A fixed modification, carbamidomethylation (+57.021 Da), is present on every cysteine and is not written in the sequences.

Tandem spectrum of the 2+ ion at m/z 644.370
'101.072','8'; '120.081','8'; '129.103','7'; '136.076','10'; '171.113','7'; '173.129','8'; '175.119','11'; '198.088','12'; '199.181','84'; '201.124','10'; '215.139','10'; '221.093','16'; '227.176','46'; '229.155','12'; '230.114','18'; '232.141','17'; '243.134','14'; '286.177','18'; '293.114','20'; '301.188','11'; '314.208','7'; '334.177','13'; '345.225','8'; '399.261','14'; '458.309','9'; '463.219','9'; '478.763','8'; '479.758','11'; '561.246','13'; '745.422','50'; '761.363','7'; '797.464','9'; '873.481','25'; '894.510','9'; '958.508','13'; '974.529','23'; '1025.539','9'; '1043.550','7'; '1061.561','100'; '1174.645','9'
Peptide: ILSTQTGELLGR
Estimated confidence: confident
PTMs: none
Elemental formula: C55H98N16O19
Intensity explained: 69%
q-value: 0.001
Source protein: Outer membrane protein assembly factor BamB (bamB, Q5X521)
Residues: 340-351
Organism: Legionella pneumophila
Cleavage: one end was not made by the enzyme
Fragment annotation:
mz,ion
175.119,y1
232.141,y2
345.225,y3
458.309,y4
745.422,y7
873.481,y8
974.529,y9
1061.561,y10
1174.645,y11
227.176,b2
314.208,b3
478.763,y9-H2O 2+
1043.550,y10-H2O
199.181,a2
171.113,internal LG
173.129,internal LS-CO
201.124,internal LS
215.139,internal EL-CO
230.114,internal TQ
243.134,internal EL
101.072,Imm-Q

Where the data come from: Taxonomy: Legionella pneumophila. Digestion of the proteins employed trypsin. The mass spectrometer used was Q Exactive, with HCD as the fragmentation method.